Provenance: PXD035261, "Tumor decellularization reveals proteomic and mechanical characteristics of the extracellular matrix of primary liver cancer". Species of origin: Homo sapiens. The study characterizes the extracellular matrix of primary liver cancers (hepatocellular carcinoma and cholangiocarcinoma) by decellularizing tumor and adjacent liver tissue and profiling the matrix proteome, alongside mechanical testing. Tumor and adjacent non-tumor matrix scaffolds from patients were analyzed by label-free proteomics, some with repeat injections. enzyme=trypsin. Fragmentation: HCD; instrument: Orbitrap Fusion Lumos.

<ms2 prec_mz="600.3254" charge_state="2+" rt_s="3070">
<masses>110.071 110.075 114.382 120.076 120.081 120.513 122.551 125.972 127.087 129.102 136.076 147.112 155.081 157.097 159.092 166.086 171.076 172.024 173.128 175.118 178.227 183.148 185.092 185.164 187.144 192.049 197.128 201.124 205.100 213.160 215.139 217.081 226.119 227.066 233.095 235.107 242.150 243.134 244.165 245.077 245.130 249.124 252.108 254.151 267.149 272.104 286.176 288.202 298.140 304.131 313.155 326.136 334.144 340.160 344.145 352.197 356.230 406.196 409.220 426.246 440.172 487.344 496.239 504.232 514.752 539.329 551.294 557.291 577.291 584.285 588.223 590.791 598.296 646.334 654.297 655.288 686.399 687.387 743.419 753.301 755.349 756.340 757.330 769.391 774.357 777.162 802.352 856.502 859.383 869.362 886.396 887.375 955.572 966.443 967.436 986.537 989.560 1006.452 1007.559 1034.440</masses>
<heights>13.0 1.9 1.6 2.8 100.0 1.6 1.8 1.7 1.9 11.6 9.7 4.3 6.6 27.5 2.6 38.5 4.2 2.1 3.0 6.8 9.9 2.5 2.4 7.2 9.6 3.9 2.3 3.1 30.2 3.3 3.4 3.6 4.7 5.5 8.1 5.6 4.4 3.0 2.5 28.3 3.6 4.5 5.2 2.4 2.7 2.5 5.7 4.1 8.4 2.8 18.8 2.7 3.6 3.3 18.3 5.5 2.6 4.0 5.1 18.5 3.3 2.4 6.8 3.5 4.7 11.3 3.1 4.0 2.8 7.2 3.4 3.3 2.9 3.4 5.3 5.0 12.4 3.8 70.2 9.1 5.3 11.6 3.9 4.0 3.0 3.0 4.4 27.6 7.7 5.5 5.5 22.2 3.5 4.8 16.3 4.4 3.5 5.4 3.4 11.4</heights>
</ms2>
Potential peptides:
1) EDVLGFLPGPR 99%
Mods: none
Share of listed intensity explained: 38%
Bonds covered: 7 of 10
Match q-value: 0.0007
Species: Homo sapiens
Observed mass: 1198.636 Da
Residues the ladder does not order: E1-D2, P8-P10
Peak labels: {"175.118": "y1+", "426.246": "y4+", "539.329": "y5+", "686.399": "y6+", "743.419": "y7+", "856.502": "y8+", "955.572": "y9+", "245.077": "b2+", "344.145": "b3+", "409.220": "y4-NH3+", "227.066": "b2-H2O+", "326.136": "b3-H2O+", "496.239": "b5-H2O+", "217.081": "a2+", "120.081": "imm. F"}